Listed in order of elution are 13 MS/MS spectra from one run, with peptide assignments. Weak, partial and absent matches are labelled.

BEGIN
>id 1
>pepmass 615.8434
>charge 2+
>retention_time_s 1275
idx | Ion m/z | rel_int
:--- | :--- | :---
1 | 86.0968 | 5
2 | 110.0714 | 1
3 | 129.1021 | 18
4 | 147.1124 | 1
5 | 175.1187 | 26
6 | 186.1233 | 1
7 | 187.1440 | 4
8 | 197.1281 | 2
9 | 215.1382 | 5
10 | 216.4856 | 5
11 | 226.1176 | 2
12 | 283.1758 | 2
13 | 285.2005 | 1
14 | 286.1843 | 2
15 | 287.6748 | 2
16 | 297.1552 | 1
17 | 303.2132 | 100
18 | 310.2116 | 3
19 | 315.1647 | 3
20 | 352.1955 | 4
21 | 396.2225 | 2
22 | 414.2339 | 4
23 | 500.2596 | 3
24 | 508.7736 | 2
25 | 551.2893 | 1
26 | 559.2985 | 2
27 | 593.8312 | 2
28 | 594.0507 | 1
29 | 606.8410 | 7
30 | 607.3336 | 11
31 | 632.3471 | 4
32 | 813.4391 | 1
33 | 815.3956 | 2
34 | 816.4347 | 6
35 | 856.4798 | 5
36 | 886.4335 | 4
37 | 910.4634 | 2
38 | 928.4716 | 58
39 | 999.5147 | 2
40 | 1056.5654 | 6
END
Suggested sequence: LTIAEERDKR
Conf.: 0.99
Monoisotopic mass: 1229.6728 Da
Matched intensity: 80%
Fragment matches:
- 86.0968: immonium L/I
- 175.1187: y1
- 187.1440: a2
- 197.1281: b2-H2O
- 215.1382: b2
- 285.2005: y2-H2O
- 286.1843: y2-NH3
- 303.2132: y2
- 310.2116: b3-H2O
- 352.1955: y5^2
- 500.2596: y8-NH3^2
- 508.7736: y8^2
- 559.2985: y9^2
- 606.8410: prec-H2O^2
- 607.3336: prec-NH3^2
- 813.4391: b7
- 815.3956: y6-NH3
- 886.4335: y7-NH3
- 910.4634: b8-H2O
- 928.4716: b8
- 999.5147: y8-NH3
- 1056.5654: b9

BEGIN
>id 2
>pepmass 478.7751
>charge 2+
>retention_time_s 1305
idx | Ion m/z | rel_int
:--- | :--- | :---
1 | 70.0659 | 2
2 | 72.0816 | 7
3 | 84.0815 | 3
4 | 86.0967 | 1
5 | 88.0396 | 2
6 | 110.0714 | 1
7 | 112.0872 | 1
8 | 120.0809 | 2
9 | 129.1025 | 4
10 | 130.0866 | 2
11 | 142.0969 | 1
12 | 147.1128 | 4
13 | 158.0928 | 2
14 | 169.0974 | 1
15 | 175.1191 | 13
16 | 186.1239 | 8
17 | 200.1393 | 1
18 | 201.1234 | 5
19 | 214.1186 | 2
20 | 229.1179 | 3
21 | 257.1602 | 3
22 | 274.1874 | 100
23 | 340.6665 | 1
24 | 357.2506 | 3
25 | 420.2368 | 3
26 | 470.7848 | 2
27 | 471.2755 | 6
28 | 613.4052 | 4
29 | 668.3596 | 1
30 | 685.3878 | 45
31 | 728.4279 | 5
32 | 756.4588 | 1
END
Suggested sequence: VEEKNPLK
Conf.: 0.90
Monoisotopic mass: 955.5338 Da
Matched intensity: 18%
Taxon: Mus musculus
Fragment matches:
- 70.0659: immonium P
- 72.0816: immonium V
- 84.0815: immonium K-NH3
- 86.0967: immonium L/I
- 129.1025: y1-H2O
- 130.0866: y1-NH3
- 147.1128: y1
- 201.1234: a2
- 229.1179: b2
- 340.6665: b6-NH3^2
- 357.2506: y3
- 420.2368: y7-H2O^2
- 728.4279: y6

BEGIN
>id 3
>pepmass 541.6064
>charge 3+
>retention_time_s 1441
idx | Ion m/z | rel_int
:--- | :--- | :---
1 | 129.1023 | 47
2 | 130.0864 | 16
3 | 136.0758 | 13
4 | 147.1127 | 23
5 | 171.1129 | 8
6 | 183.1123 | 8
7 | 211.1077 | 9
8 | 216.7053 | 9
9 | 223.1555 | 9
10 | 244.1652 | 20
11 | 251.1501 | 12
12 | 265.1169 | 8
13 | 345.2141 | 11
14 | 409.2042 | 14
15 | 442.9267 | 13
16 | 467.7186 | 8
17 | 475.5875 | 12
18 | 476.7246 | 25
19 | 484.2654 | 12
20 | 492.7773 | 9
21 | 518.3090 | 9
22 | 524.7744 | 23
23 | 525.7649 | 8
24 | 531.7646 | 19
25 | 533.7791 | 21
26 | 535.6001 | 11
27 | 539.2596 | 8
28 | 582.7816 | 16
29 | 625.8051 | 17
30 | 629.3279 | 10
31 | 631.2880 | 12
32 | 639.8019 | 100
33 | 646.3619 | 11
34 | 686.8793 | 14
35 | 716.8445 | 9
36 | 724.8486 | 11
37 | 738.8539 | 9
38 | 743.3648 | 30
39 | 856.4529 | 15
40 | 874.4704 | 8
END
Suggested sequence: RGGNRFEPYSNPTK
Conf.: 0.90
Monoisotopic mass: 1621.7961 Da
Matched intensity: 45%
Taxon: Mus musculus
Fragment matches:
- 129.1023: y1-H2O
- 130.0864: y1-NH3
- 136.0758: immonium Y
- 147.1127: y1
- 345.2141: y3
- 409.2042: b7^2
- 535.6001: prec-H2O^3
- 539.2596: b9^2
- 582.7816: b10^2
- 631.2880: b11-NH3^2
- 639.8019: b11^2
- 724.8486: y13-H2O^2
- 738.8539: b13^2

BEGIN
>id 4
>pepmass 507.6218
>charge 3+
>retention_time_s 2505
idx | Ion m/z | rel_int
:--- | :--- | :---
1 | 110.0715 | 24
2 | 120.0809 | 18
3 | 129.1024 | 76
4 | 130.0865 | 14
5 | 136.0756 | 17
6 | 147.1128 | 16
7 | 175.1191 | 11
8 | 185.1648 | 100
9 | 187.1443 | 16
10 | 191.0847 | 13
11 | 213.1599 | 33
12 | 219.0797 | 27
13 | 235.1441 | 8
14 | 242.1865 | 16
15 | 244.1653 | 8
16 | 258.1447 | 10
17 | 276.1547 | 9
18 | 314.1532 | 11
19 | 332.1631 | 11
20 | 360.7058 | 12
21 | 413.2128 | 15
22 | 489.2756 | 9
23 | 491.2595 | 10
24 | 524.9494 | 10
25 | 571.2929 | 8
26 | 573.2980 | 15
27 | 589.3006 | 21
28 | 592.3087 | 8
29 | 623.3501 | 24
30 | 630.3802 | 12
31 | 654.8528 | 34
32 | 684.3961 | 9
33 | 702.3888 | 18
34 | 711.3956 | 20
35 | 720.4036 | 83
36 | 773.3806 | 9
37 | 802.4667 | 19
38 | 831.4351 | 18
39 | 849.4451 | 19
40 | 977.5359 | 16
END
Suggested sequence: VLSMLKEPPLHEK
Conf.: 0.99
Monoisotopic mass: 1519.8432 Da
Matched intensity: 76%
Taxon: Mus musculus
Fragment matches:
- 110.0715: immonium H
- 129.1024: y1-H2O
- 130.0865: y1-NH3
- 147.1128: y1
- 185.1648: a2
- 191.0847: internal SM-CO
- 213.1599: b2
- 219.0797: internal SM
- 242.1865: internal LK
- 258.1447: y2-H2O
- 276.1547: y2
- 314.1532: internal LSM-H2O
- 332.1631: internal LSM
- 360.7058: y6^2
- 413.2128: y3
- 489.2756: y8^2
- 623.3501: y5
- 654.8528: y11^2
- 702.3888: y6-H2O
- 711.3956: y12^2
- 720.4036: y6
- 831.4351: y7-H2O
- 849.4451: y7
- 977.5359: y8

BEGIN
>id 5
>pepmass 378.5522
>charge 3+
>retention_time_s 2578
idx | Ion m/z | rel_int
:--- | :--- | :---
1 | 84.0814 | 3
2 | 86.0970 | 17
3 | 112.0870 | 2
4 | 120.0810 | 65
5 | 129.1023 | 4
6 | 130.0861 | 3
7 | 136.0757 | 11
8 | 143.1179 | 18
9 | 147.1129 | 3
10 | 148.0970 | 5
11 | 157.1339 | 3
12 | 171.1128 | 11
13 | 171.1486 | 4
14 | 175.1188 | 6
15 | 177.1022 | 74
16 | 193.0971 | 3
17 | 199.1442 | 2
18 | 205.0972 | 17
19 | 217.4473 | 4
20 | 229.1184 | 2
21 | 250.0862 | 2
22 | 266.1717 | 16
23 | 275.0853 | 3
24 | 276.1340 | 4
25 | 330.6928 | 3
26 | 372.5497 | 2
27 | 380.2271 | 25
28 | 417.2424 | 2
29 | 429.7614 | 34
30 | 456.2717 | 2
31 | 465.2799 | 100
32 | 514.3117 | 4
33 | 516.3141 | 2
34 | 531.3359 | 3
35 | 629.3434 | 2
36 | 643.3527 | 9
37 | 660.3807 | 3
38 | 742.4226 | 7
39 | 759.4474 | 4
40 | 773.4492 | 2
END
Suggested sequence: GFAVVEIRSR
Conf.: 0.99
Monoisotopic mass: 1132.6353 Da
Matched intensity: 89%
Taxon: Mus musculus
Fragment matches:
- 86.0970: immonium L/I
- 112.0870: immonium R-NH3
- 120.0810: immonium F
- 143.1179: internal AV-CO
- 171.1128: internal AV
- 171.1486: internal VV-CO
- 175.1188: y1
- 177.1022: a2
- 199.1442: internal VV
- 205.0972: b2
- 229.1184: internal VE
- 266.1717: y4^2
- 276.1340: b3
- 330.6928: y5^2
- 372.5497: prec-H2O^3
- 380.2271: y6^2
- 429.7614: y7^2
- 456.2717: y8-H2O^2
- 465.2799: y8^2
- 514.3117: y4-NH3
- 531.3359: y4
- 643.3527: y5-NH3
- 660.3807: y5
- 742.4226: y6-NH3
- 759.4474: y6

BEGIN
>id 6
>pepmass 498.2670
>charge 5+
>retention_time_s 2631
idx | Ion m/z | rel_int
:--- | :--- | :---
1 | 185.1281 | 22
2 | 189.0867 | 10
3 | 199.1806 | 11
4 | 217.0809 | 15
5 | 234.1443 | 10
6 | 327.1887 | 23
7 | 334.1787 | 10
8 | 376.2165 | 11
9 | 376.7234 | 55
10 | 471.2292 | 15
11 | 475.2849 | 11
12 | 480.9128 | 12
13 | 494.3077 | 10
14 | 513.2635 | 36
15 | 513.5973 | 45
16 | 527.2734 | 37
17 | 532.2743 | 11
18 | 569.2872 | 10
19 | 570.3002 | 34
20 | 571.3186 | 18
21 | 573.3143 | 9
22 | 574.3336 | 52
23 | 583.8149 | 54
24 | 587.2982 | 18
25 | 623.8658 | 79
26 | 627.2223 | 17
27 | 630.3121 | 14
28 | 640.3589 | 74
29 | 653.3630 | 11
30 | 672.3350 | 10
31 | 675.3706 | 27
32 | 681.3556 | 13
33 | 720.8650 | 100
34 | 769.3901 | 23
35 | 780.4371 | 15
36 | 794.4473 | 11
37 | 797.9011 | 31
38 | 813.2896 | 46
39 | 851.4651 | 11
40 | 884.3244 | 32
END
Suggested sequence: VGERQPLLGPPESMREHVVAASK
Conf.: 0.90
Monoisotopic mass: 2486.3064 Da
Matched intensity: 35%
Taxon: Mus musculus
Fragment matches:
- 234.1443: y2
- 334.1787: b6^2
- 376.2165: y4
- 471.2292: internal GERQ
- 475.2849: y5
- 480.9128: y13^3
- 513.2635: y14^3
- 513.5973: y14^3 isotope
- 532.2743: y15^3
- 570.3002: b5
- 672.3350: y12^2
- 720.8650: y13^2
- 769.3901: y14^2
- 780.4371: b7
- 797.9011: y15^2

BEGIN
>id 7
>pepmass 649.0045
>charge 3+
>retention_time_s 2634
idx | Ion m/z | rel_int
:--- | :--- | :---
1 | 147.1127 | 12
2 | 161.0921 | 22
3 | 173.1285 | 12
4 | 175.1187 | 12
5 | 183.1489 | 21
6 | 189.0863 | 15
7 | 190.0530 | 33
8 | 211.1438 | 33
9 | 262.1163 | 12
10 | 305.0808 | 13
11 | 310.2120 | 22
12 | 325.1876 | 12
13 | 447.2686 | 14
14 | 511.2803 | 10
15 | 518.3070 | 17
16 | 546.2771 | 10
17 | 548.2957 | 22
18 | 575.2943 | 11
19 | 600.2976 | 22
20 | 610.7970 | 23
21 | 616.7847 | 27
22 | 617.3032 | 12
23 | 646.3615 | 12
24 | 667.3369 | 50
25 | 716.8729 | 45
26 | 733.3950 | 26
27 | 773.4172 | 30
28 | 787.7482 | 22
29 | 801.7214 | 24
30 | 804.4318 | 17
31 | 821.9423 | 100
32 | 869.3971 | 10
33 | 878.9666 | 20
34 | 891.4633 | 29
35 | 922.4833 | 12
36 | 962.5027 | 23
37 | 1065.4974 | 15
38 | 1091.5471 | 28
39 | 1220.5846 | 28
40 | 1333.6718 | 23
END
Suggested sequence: TSNPLVLEEASASQAGSRK
Conf.: 0.99
Monoisotopic mass: 1943.9912 Da
Matched intensity: 74%
Taxon: Mus musculus
Fragment matches:
- 147.1127: y1
- 161.0921: a2
- 183.1489: internal PL-CO
- 189.0863: b2
- 211.1438: internal PL
- 310.2120: internal PLV
- 325.1876: internal NPL
- 447.2686: y4
- 518.3070: y5
- 546.2771: y11^2
- 548.2957: y16^3
- 610.7970: y12^2
- 646.3615: y6
- 667.3369: y13^2
- 716.8729: y14^2
- 733.3950: y7
- 773.4172: y15^2
- 804.4318: y8
- 821.9423: y16^2
- 878.9666: y17^2
- 891.4633: y9
- 922.4833: y18^2
- 962.5027: y10
- 1091.5471: y11
- 1220.5846: y12
- 1333.6718: y13

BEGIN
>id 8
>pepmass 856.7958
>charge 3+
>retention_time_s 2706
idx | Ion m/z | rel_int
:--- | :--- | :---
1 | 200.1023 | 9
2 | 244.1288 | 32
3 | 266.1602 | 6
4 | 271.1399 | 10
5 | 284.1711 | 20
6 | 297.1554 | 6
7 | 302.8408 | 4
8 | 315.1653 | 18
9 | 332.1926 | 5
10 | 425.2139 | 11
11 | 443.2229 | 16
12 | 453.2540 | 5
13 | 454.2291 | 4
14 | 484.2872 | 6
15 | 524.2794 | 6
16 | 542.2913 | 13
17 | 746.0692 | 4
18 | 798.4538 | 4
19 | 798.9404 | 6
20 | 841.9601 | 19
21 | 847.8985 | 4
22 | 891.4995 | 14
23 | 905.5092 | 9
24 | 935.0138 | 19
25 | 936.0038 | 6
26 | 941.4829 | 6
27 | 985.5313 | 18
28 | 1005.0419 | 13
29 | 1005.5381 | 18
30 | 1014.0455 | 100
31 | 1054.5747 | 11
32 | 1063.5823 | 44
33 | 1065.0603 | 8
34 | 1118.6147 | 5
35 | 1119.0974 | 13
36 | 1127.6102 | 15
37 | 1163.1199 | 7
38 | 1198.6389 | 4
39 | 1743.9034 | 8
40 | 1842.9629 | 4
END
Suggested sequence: TAAAQVGTSVSSAANTSTRPIITVHK
Conf.: 0.90
Monoisotopic mass: 2567.3667 Da
Matched intensity: 86%
Taxon: Mus musculus
Fragment matches:
- 200.1023: internal AQ
- 244.1288: b3
- 266.1602: y2-H2O
- 271.1399: internal AAQ
- 284.1711: y2
- 297.1554: b4-H2O
- 315.1653: b4
- 425.2139: b5-H2O
- 443.2229: b5
- 484.2872: y4
- 524.2794: b6-H2O
- 542.2913: b6
- 798.4538: y15^2
- 841.9601: y16^2
- 891.4995: y17^2
- 935.0138: y18^2
- 985.5313: y19^2
- 1005.0419: y20-H2O^2
- 1005.5381: y20-NH3^2
- 1014.0455: y20^2
- 1054.5747: y21-H2O^2
- 1063.5823: y21^2
- 1118.6147: y22-H2O^2
- 1119.0974: y22-NH3^2
- 1127.6102: y22^2
- 1163.1199: y23^2
- 1198.6389: y24^2

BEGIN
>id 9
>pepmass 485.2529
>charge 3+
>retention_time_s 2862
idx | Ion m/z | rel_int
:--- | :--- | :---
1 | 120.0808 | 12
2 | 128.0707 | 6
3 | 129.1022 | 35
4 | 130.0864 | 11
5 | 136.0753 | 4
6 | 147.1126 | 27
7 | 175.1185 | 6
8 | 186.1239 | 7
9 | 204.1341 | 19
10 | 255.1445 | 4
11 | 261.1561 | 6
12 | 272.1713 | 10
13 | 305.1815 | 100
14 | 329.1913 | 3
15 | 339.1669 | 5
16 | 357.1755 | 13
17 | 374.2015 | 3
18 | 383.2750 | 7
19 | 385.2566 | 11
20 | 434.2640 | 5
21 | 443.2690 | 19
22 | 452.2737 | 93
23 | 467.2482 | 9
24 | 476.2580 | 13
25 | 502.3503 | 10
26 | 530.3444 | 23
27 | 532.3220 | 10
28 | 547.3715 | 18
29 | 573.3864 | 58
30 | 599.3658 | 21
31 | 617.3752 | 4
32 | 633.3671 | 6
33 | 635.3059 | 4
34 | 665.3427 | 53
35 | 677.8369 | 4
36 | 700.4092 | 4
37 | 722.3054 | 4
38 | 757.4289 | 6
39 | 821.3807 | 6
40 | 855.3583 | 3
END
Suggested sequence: VSRYEADTFLPR
Conf.: 0.90
Monoisotopic mass: 1452.7361 Da
Matched intensity: 12%
Fragment matches:
- 120.0808: immonium F
- 136.0753: immonium Y
- 175.1185: y1
- 255.1445: y2-NH3
- 272.1713: y2
- 385.2566: y3
- 532.3220: y4
- 633.3671: y5
- 635.3059: b5
- 677.8369: y11^2
- 821.3807: b7

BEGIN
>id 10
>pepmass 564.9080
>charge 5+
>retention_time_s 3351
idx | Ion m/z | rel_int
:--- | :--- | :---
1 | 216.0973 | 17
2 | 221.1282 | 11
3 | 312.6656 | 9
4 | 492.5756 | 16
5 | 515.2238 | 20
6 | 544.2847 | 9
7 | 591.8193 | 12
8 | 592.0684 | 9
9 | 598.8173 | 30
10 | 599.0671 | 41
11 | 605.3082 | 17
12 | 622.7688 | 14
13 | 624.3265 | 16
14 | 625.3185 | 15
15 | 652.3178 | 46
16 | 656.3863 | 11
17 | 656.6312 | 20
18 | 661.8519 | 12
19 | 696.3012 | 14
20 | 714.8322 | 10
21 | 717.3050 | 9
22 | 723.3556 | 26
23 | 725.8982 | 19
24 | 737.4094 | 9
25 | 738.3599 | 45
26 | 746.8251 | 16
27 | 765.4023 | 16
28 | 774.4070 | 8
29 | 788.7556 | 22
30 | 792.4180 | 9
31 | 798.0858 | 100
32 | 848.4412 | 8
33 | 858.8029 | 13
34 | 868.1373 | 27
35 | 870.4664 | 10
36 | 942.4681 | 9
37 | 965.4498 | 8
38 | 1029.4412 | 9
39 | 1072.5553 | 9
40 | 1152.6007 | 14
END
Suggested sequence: SVSRNPFANVHLKPTVTNDRSAPLLS
Conf.: 0.90
Monoisotopic mass: 2819.5042 Da
Matched intensity: 29%
Taxon: Mus musculus
Fragment matches:
- 544.2847: b5
- 605.3082: b11^2
- 661.8519: b12^2
- 725.8982: b13^2
- 774.4070: b21^3
- 798.0858: b22^3
- 868.1373: b24^3
- 1072.5553: b10
- 1152.6007: b21-NH3^2

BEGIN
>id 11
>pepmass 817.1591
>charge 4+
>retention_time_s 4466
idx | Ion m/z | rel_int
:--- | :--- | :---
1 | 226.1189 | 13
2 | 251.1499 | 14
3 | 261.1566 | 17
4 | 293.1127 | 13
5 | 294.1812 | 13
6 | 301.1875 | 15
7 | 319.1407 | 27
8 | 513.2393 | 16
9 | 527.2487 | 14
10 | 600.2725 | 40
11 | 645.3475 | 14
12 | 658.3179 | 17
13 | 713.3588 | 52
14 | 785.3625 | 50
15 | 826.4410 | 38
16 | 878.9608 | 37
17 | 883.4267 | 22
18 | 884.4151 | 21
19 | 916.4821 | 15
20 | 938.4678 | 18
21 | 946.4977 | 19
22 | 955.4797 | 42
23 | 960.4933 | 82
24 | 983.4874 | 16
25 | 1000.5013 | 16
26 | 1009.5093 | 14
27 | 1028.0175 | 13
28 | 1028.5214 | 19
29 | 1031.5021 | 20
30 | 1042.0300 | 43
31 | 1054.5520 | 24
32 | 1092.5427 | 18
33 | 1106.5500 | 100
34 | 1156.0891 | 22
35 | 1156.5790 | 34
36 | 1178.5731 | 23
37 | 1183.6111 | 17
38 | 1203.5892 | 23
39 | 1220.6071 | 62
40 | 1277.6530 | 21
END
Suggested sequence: FVEGEVVRGRWPGSSLYYEVEILSHDNK
Conf.: 0.90
Monoisotopic mass: 3264.6204 Da
Matched intensity: 60%
Taxon: Mus musculus
Fragment matches:
- 261.1566: y2
- 293.1127: internal YE
- 513.2393: y4
- 527.2487: internal SLYY
- 600.2725: y5
- 713.3588: y6
- 826.4410: y7
- 878.9608: b16^2
- 916.4821: b8
- 938.4678: y8-NH3
- 955.4797: y8
- 960.4933: b17^2
- 1042.0300: b18^2
- 1054.5520: y9
- 1106.5500: b19^2
- 1156.0891: b20^2
- 1183.6111: y10
- 1220.6071: b21^2

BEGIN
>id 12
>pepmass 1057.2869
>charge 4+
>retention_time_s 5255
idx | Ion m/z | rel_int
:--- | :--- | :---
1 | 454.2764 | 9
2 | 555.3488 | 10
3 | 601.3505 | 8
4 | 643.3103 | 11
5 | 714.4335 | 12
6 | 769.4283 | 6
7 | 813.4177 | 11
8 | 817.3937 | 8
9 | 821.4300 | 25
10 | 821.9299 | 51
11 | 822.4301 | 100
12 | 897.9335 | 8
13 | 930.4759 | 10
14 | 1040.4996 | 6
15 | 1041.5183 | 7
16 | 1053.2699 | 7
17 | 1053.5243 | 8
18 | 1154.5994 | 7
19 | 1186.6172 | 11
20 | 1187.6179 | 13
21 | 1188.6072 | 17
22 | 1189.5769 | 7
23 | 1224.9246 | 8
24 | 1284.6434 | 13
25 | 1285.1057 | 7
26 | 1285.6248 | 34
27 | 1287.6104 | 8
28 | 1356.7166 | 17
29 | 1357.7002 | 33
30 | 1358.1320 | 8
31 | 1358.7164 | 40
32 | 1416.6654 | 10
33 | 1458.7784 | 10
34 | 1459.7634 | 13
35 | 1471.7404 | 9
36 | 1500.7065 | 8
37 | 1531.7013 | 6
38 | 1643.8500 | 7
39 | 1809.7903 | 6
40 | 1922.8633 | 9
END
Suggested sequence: KDVLVATDVASKGLDFPAIQHVINYDMPEEIENYVHR
Conf.: 0.60
Fragment matches:
- 555.3488: b5
- 643.3103: y10^2
- 817.3937: y6
- 821.9299: b16-NH3^2
- 822.4301: b16-NH3^2 isotope
- 930.4759: y7
- 1041.5183: y8-H2O
- 1285.6248: y10
- 1416.6654: y11

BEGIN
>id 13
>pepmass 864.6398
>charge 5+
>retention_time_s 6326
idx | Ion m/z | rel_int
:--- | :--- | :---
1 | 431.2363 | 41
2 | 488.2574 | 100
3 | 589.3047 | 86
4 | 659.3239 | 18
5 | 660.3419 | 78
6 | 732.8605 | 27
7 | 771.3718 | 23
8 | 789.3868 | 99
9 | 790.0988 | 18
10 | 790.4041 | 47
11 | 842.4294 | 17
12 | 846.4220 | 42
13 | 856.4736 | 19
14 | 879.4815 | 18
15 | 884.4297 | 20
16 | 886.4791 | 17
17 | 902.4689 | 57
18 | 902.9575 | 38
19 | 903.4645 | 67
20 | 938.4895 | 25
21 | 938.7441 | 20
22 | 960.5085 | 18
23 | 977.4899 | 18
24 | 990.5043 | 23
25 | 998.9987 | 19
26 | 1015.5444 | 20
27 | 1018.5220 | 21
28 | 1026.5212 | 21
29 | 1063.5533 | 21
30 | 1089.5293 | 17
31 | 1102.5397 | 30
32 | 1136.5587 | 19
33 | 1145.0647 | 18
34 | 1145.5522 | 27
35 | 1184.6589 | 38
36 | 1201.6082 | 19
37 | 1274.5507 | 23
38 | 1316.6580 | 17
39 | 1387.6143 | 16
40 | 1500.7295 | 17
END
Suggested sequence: VEFPEARIYEETLNILLYEAQDGRGPDNALLEATGGAAGR
Conf.: 0.90
Monoisotopic mass: 4318.1506 Da
Matched intensity: 57%
Taxon: Mus musculus
Fragment matches:
- 431.2363: y5
- 488.2574: y6
- 589.3047: y7
- 660.3419: y8
- 732.8605: b12^2
- 771.3718: y9-H2O
- 789.3868: y9
- 846.4220: b14^2
- 902.4689: y10
- 902.9575: b15^2
- 903.4645: b15^2 isotope
- 998.9987: y21^2
- 1015.5444: y11
- 1145.0647: y23^2
- 1201.6082: y24^2

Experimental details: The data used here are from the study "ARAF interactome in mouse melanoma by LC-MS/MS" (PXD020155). Species of origin: Mus musculus. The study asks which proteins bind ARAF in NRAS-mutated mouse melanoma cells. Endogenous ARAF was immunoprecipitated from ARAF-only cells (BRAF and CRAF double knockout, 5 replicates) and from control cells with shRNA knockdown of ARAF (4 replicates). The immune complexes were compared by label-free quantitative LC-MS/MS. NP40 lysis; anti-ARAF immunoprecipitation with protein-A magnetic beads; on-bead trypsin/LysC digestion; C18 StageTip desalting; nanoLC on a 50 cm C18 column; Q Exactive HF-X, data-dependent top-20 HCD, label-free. The sample: strain: NRAS-mutated mouse melanoma cells; material: cultured melanoma cells; medium: HAM F-12 with 10% fetal bovine serum; extract: anti-ARAF immunoprecipitation, on-bead tryptic digest. The proteins were cleaved with trypsin. The peptide ions were fragmented by HCD; the mass spectrometer was Q Exactive HF-X.